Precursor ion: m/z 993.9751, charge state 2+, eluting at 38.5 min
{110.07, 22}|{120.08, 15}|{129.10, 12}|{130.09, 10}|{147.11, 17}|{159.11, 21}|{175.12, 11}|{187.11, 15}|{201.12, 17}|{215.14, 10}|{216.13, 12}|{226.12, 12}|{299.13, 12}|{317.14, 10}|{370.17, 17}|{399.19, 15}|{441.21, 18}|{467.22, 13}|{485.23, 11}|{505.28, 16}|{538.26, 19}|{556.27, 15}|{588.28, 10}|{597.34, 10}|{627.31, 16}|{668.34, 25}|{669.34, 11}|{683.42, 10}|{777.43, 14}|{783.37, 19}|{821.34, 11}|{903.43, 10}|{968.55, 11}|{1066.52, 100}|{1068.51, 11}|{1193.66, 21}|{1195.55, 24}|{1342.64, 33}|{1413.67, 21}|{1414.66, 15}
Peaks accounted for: y1 +K = 147.11, y4 +C[Carbamidomethyl]VV = 505.28, y5 +Y = 668.34, y6 +D = 783.37, y9 +PSV = 1066.52, y10 +E = 1195.55, y11 +F = 1342.64, y12 +A = 1413.67, b2 +SV = 187.11, y1-H2O = 129.10, y1-NH3 = 130.09, b6-H2O = 485.23, b7-H2O = 556.27, b8-H2O = 627.31, b10-H2O = 903.43, a2 = 159.11, internal VT = 201.12, internal TGGT = 317.14, internal PSVD = 399.19, imm F = 120.08
Best hit: SVTGGTAAFEPSVDYC[Carbamidomethyl]VVK
Conf.: 0.99
Close rivals: n/a
Elemental formula: C87H135N21O30S
Theoretical neutral mass: 1985.9404 Da
Precursor error: -2.4 ppm
Matched intensity: 61%
Protein: Multifunctional protein CAD (CAD, P27708)
Observed mass: 1985.936 Da
Order taken from the database: S1-V2, T3-A7, P11-V13, C16-V18

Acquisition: The sample was prepared from Homo sapiens. The sample: run type: fraction series; strain: HCCLM3; material: cells; health: hepatocellular carcinoma; method: Q Exactive, data-dependent LC-MS/MS. Precursors were fragmented using HCD.